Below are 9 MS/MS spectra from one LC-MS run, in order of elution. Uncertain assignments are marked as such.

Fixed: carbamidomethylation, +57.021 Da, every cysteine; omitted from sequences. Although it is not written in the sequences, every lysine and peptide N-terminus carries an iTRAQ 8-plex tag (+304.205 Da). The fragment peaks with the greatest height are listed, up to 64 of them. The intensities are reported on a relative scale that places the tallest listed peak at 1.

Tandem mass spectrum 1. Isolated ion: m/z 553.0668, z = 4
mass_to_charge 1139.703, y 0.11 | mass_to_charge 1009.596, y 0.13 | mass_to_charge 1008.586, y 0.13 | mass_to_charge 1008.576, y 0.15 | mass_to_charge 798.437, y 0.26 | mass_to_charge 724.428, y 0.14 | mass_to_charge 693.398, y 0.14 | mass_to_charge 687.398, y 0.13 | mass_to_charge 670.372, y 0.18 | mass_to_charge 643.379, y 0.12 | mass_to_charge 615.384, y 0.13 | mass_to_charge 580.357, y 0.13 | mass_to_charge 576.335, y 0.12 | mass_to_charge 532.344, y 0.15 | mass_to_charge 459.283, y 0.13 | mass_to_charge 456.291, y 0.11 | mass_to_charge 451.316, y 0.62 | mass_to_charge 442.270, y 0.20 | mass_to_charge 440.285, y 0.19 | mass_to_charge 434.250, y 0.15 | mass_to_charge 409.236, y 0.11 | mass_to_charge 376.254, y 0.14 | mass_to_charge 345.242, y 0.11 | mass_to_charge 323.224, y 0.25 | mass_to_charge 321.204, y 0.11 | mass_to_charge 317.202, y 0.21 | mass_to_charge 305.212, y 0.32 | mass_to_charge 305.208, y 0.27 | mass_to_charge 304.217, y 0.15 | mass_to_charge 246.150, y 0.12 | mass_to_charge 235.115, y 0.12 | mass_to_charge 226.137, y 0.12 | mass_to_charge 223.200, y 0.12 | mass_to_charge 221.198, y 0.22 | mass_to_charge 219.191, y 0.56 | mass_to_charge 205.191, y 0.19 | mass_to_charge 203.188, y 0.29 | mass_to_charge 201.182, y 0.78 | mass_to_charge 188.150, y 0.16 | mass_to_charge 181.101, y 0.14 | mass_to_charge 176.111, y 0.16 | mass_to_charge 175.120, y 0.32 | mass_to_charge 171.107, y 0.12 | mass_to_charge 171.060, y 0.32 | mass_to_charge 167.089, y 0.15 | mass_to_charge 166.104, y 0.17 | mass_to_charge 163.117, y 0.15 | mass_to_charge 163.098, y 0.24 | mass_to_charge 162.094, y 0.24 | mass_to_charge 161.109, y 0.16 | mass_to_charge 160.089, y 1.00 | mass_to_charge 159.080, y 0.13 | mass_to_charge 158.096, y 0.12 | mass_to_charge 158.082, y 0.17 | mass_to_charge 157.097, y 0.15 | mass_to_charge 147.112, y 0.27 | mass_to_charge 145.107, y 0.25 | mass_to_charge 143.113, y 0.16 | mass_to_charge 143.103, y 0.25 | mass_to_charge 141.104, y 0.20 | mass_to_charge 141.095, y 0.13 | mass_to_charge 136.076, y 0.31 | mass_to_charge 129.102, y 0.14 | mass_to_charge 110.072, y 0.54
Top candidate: HLDQPLPTSISTYK picked at isotope +1, probability 0.20; LQCKCLPSYK, probability 0.15
Peak identities for the leading candidate: {"y1": 451.316, "imm(H)": 110.072, "tag ion": 305.212, "imm(Y)": 136.076, "b4": 798.437, "b1": 442.270, "b3": 670.372, "b6": 1008.576}

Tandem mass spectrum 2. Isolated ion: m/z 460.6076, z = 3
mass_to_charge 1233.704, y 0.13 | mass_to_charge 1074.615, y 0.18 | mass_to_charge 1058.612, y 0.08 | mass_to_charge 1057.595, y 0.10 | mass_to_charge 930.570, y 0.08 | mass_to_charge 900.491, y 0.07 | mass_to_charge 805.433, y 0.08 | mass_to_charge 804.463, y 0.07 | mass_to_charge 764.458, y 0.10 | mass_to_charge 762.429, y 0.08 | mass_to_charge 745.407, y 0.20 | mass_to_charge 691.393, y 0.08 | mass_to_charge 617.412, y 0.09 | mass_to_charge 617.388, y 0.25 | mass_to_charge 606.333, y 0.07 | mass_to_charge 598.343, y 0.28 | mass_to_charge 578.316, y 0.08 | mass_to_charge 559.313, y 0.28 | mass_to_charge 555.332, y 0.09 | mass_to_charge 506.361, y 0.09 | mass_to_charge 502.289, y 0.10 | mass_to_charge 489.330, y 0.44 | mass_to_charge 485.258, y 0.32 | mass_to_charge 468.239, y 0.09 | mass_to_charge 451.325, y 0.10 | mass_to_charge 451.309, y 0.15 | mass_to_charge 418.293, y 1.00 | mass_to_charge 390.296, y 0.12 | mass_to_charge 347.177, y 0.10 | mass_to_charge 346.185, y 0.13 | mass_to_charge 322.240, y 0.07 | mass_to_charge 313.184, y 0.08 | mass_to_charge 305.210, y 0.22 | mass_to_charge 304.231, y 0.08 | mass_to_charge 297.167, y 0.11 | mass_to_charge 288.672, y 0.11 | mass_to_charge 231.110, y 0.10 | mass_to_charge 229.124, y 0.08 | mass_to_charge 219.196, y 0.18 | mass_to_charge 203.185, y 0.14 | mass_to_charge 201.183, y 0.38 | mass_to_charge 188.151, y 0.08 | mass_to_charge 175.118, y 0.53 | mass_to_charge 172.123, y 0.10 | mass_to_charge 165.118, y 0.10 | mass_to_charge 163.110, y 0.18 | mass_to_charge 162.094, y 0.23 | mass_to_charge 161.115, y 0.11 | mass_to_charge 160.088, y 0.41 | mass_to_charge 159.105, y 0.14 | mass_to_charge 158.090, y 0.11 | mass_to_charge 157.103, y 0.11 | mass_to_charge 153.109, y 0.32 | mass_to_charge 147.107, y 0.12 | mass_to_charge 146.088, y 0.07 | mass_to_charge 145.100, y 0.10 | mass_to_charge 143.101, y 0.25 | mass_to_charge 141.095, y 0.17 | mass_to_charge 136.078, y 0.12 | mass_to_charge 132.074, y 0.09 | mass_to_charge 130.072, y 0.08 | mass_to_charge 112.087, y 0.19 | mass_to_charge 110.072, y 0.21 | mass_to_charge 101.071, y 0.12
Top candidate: RDLLQQFR, probability 0.90
Formula: C54[13C]7H102N19[15N]O16 | Calculated monoisotopic mass: 1378.7988 Da | Cleavages seen: 6 of 7
Peak identities: {"y1": 175.118, "b2-NH3": 559.313, "tag ion": 305.210, "imm(R-NH3)": 112.087, "imm(Q)": 101.071, "y1-NH3": 158.090, "b2++": 288.672, "b5": 930.570, "y5": 691.393, "b6": 1058.612, "y4": 578.316, "y6": 804.463}

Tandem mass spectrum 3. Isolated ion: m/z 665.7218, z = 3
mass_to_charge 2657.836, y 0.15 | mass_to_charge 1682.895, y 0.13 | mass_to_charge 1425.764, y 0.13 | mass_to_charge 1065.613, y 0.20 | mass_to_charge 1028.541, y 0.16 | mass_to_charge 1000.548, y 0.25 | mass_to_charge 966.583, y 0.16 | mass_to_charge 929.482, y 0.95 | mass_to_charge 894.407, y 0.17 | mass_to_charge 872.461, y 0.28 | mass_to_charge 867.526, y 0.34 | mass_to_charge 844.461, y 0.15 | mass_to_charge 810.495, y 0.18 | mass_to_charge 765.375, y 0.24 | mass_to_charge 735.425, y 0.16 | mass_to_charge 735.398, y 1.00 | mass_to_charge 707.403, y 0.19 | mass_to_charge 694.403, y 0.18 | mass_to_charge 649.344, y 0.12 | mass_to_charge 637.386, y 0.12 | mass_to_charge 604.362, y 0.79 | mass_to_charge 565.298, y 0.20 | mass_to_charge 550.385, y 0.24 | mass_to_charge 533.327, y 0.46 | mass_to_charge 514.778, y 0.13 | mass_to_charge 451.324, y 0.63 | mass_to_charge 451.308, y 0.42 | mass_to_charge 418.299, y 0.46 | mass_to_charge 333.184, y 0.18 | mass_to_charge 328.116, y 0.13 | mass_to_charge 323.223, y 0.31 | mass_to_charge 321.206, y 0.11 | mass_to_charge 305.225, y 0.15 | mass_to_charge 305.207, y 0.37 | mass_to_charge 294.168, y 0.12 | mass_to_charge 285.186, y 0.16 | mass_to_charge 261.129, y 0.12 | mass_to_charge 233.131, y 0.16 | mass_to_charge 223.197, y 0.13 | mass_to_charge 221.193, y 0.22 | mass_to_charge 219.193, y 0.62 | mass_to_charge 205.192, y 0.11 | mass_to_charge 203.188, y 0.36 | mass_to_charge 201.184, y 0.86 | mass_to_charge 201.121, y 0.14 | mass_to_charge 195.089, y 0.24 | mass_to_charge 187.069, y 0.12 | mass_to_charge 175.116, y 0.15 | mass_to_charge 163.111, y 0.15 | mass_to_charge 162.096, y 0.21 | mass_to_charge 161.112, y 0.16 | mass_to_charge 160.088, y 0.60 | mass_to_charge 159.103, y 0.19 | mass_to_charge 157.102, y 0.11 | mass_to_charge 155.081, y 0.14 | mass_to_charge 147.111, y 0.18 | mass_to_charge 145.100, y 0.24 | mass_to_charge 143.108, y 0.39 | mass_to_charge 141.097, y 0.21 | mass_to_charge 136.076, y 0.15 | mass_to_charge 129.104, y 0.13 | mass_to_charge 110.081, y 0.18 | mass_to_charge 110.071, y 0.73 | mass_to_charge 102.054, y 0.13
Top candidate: none found
Some peaks fit a peptide that may have been co-isolated: IDAMHGVVGPYVK, 3+, precursor 665.38. Ions: b2 533.327, y2 550.385, b3 604.362, b4 735.398, y5 867.526, b5 872.461, b6 929.482

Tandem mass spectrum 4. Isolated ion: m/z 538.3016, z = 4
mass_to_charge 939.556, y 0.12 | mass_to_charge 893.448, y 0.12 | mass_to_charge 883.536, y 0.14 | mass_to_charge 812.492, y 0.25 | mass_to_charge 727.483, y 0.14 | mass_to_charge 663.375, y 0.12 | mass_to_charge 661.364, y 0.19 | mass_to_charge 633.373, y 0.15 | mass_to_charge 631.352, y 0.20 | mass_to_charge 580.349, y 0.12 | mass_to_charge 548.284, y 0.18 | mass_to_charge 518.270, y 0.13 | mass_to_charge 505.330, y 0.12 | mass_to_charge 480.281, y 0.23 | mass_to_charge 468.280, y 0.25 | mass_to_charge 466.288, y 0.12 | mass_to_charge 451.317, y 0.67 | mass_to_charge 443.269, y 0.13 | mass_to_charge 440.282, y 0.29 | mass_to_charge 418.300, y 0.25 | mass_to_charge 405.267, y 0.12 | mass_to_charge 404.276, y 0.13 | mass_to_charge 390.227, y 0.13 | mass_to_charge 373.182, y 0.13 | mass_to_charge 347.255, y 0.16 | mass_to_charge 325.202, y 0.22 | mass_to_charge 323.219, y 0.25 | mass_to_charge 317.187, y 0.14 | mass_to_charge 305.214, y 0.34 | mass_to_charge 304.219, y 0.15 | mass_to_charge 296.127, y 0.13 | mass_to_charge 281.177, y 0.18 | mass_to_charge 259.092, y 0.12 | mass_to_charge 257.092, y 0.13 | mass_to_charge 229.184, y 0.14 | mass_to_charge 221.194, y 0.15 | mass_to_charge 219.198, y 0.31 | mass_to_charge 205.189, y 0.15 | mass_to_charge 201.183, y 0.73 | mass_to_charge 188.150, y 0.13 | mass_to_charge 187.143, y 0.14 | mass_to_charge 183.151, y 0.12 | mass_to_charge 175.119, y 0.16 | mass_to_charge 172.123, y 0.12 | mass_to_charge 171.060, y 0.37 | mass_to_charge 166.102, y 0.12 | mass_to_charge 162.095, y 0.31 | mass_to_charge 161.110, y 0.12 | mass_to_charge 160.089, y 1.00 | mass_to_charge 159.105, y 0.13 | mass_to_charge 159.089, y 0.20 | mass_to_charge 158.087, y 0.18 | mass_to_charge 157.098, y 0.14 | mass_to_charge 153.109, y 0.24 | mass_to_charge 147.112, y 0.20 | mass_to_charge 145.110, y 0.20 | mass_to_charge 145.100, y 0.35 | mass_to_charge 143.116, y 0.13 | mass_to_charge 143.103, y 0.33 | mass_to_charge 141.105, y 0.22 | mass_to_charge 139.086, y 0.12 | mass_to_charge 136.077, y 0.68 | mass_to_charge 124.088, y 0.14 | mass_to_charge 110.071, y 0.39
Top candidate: not identified

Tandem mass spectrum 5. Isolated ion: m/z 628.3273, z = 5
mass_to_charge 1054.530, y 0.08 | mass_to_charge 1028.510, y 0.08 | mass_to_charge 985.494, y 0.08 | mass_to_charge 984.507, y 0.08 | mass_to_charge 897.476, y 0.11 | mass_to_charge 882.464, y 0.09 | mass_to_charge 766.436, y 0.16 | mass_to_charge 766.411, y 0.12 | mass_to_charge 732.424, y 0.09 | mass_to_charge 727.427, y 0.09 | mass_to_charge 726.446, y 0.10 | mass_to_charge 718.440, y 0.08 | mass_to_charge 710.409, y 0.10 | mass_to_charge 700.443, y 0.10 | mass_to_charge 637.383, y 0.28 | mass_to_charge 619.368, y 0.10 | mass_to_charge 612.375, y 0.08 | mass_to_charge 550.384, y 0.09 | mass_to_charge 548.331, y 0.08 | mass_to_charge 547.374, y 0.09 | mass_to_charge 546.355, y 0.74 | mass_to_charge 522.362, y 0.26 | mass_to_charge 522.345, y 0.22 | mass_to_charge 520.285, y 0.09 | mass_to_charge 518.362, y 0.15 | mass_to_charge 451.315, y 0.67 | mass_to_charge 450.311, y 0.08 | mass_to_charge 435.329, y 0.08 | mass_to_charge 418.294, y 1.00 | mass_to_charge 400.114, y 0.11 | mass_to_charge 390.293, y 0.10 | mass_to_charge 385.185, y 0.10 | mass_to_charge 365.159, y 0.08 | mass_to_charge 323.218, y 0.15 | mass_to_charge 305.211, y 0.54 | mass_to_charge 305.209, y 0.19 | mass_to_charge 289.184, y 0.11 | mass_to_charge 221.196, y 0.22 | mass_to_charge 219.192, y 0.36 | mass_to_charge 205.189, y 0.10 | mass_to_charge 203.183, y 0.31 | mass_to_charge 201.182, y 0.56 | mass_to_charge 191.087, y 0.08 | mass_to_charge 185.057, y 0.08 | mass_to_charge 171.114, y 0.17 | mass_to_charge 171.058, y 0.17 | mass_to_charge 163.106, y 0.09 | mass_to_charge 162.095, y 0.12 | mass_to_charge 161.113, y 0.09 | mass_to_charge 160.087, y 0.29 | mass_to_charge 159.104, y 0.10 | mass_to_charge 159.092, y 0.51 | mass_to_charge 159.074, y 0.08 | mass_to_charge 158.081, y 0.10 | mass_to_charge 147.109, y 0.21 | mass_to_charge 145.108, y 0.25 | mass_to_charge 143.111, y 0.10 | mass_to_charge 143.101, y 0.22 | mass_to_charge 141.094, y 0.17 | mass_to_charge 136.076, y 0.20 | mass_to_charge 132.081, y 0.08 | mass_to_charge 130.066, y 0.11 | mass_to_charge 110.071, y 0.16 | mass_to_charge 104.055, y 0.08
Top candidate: LQPTWNDLGDKYNSMEDAK, probability 0.90
Formula: C117[13C]21H217N34[15N]3O43S | Calculated monoisotopic mass: 3136.6267 Da | Cleavages seen: 8 of 18
Peak identities: {"b1": 418.294, "b2": 546.355, "y1": 451.315, "imm(W)": 159.092, "y3": 637.383, "y2": 522.362, "imm(Y)": 136.076, "y4": 766.436, "a2": 518.362, "y5": 897.476, "b4-H2O": 726.446, "y3-H2O": 619.368, "b4-NH3": 727.427, "y6": 984.507, "int. LGDK": 718.440, "imm(M)": 104.055}

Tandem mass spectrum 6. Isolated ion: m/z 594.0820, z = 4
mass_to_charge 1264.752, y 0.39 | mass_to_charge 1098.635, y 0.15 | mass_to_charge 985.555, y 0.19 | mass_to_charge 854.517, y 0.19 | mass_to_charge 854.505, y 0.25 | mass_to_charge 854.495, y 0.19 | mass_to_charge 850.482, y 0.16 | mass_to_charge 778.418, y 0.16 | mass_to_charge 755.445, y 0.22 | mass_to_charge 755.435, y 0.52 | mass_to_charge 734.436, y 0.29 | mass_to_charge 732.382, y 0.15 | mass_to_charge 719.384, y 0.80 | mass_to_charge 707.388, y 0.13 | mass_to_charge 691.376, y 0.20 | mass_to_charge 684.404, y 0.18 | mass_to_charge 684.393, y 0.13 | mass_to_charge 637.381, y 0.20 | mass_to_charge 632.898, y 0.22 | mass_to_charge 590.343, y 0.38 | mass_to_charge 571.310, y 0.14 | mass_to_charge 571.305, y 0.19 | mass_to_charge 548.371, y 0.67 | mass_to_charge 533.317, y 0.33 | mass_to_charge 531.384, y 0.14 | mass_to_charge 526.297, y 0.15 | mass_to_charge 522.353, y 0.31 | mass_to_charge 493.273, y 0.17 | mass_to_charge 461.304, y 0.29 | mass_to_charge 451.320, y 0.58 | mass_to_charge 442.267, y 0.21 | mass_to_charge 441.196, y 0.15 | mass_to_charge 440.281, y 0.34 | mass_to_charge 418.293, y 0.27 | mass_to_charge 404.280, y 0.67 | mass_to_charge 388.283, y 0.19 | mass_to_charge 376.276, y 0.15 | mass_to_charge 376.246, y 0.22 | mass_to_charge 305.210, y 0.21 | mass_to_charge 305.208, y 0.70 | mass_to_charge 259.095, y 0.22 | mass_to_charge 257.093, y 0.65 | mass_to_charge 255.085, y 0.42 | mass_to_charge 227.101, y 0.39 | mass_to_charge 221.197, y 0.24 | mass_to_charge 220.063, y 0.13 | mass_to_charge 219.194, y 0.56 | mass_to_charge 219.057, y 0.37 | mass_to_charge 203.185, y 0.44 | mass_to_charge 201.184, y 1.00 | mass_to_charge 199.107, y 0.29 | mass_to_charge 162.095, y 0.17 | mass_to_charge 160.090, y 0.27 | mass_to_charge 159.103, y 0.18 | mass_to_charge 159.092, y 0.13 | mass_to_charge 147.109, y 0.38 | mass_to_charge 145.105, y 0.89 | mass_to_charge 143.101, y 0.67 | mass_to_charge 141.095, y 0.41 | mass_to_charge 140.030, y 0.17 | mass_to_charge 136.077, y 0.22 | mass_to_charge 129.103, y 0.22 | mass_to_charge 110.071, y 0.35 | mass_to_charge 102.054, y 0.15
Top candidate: HEIAVMLLEGGANPDAK, probability 0.99
Formula: C90[13C]14H173N27[15N]2O31S | Calculated monoisotopic mass: 2372.2983 Da | Cleavages seen: 11 of 16
Peak identities: {"y1": 451.320, "b4": 755.435, "imm(H)": 110.071, "y2": 522.353, "y4": 734.436, "b5": 854.505, "b1": 442.267, "tag ion": 305.210, "y3": 637.381, "b6": 985.555, "b6++": 493.273, "imm(E)": 102.054, "b7": 1098.635, "b2": 571.310, "b3": 684.393}

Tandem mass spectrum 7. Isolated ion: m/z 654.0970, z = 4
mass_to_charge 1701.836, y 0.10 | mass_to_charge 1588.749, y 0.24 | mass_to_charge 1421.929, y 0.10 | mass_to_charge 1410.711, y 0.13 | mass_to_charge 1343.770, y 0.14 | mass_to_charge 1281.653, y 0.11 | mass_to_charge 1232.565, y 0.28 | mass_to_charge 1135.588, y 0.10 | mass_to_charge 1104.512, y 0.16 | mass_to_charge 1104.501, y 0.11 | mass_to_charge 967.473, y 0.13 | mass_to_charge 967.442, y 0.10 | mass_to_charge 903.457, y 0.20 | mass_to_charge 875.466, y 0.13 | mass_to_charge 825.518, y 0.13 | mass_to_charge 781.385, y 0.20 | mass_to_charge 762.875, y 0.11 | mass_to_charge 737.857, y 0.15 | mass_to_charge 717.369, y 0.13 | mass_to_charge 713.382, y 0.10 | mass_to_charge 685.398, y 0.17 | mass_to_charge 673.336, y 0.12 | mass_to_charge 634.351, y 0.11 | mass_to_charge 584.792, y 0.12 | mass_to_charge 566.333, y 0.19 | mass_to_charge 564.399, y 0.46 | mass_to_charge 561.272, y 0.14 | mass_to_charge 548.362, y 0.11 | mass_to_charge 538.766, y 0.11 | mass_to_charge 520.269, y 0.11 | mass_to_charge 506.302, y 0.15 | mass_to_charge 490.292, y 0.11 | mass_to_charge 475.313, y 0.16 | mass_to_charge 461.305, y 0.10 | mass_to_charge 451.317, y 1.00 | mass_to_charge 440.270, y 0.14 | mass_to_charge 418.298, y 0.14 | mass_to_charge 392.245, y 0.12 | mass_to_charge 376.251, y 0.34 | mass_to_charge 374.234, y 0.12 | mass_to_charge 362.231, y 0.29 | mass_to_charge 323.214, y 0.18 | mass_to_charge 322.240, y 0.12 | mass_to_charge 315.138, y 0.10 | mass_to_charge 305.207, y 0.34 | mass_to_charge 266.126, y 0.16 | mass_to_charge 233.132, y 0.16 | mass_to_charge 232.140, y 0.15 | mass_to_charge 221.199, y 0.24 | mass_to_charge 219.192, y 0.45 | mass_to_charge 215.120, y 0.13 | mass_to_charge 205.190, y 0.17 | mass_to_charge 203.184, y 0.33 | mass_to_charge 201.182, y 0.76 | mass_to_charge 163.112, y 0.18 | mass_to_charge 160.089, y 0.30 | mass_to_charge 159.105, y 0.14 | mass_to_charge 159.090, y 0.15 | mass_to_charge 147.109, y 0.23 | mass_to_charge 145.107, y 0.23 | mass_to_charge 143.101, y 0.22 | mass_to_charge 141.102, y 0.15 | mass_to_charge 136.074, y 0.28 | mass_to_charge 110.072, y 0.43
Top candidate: SM[+15.9949]QNWHQLENLSNFIK, probability 0.99
Formula: C102[13C]14H181N31[15N]2O33S | Calculated monoisotopic mass: 2612.3631 Da | Cleavages seen: 12 of 15
Peak identities: {"y1": 451.317, "y2": 564.399, "imm(H)": 110.072, "b7": 1232.565, "b10": 1588.749, "b4": 781.385, "b6": 1104.512, "b9++": 737.857, "imm(W)": 159.090, "b9-CH4SO": 1410.711, "y4": 825.518, "b5": 967.473, "b8++": 673.336, "b1": 392.245, "b11": 1701.836}

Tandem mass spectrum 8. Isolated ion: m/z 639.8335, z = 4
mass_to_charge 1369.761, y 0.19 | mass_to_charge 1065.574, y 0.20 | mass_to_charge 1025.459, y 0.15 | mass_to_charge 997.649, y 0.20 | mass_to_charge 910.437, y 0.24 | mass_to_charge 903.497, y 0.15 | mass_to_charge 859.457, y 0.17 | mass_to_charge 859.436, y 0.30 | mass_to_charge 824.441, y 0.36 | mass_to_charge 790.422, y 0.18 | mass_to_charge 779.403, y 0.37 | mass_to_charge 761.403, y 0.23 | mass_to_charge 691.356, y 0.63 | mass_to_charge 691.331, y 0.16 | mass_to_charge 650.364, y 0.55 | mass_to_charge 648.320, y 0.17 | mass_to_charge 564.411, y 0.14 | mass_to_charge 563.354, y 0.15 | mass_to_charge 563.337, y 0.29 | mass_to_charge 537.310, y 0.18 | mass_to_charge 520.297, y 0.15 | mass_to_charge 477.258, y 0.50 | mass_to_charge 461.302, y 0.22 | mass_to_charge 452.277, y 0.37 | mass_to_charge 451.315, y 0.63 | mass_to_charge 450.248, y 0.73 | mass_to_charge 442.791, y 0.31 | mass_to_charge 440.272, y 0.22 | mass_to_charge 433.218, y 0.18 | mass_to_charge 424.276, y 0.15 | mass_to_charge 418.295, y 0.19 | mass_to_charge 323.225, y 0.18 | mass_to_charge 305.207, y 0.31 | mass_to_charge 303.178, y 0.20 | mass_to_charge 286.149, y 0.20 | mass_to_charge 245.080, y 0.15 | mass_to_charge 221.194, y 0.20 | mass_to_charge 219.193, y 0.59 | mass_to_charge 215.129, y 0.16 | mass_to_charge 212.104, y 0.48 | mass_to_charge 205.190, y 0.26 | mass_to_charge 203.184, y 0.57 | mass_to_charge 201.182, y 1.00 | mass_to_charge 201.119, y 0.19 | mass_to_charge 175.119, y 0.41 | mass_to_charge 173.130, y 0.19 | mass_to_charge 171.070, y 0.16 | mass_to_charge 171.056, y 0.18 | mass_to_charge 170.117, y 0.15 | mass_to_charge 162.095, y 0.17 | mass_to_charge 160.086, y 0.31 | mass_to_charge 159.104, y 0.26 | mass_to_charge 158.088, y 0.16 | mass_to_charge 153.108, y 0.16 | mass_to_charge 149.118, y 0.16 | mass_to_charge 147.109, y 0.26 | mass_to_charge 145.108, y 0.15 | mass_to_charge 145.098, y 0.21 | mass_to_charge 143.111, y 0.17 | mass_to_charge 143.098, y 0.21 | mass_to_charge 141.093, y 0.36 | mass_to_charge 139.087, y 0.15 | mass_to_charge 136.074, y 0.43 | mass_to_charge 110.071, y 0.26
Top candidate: no reliable match

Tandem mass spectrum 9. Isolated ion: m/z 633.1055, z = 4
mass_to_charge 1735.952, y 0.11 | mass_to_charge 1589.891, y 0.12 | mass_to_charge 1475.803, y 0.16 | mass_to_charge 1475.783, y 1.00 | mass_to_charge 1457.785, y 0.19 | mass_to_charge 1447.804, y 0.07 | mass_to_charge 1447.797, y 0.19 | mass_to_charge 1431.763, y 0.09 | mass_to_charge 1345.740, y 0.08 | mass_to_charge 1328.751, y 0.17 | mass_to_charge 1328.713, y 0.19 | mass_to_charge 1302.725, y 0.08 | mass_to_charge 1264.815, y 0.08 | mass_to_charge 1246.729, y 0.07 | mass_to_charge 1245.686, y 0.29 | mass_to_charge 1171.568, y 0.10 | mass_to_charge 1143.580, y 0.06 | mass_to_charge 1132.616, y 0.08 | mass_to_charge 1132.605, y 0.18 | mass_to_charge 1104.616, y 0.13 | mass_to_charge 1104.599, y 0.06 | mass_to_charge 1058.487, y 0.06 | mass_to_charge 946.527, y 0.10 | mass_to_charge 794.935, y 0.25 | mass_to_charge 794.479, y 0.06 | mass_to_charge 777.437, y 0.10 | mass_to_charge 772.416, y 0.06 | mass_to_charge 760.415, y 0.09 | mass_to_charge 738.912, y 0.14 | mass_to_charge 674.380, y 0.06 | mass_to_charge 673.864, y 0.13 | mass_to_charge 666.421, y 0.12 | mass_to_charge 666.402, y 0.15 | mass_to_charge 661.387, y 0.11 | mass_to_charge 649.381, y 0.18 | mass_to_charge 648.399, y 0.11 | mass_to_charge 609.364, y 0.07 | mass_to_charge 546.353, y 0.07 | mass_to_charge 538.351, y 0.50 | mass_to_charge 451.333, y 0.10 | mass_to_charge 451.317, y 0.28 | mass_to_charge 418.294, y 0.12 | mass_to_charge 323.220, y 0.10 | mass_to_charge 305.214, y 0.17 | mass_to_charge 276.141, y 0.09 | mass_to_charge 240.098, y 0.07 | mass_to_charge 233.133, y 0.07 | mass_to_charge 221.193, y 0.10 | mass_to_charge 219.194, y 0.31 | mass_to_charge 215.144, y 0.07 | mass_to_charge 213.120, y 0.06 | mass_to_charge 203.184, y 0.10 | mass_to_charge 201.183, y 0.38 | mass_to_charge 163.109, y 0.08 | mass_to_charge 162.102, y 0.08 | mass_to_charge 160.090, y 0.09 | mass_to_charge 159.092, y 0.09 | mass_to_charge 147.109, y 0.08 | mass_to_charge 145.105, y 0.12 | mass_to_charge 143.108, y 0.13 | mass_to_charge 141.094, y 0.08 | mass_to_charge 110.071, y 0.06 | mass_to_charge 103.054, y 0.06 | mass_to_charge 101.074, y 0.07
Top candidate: LQDREWLTELFQQSK, probability 0.99
Formula: C100[13C]14H181N29[15N]2O33 | Calculated monoisotopic mass: 2528.3848 Da | Cleavages seen: 13 of 14
Peak identities: {"b9": 1475.783, "y2": 538.351, "b7": 1245.686, "y1": 451.317, "b10++": 794.935, "b9-H2O": 1457.785, "b8-H2O": 1328.713, "b6": 1132.605, "y3-NH3": 649.381, "tag ion": 305.214, "y3": 666.402, "a6": 1104.616, "b8++": 673.864, "b1": 418.294, "b11": 1735.952, "y3-H2O": 648.399, "b3": 661.387, "b5": 946.527, "y4-NH3": 777.437, "imm(W)": 159.092, "b2": 546.353, "y4": 794.479}

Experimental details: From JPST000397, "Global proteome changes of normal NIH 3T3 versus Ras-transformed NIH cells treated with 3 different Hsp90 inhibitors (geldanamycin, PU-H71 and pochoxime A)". Taxonomy: Mus musculus. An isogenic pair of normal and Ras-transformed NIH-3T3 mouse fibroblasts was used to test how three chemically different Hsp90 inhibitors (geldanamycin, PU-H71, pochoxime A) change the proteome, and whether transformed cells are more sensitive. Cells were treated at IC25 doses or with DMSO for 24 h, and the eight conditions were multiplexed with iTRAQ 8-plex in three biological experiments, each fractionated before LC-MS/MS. Recorded for this sample: material: cultured fibroblast cells; time: 24 h treatment; medium: DMEM with 10% fetal bovine serum; mixed in run: normal NIH-3T3 and Ras-transformed NIH-3T3 cells treated with vehicle (DMSO), geldanamycin, PU-H71 or pochoxime A. Digestion protease: trypsin. The instrument was TripleTOF 5600.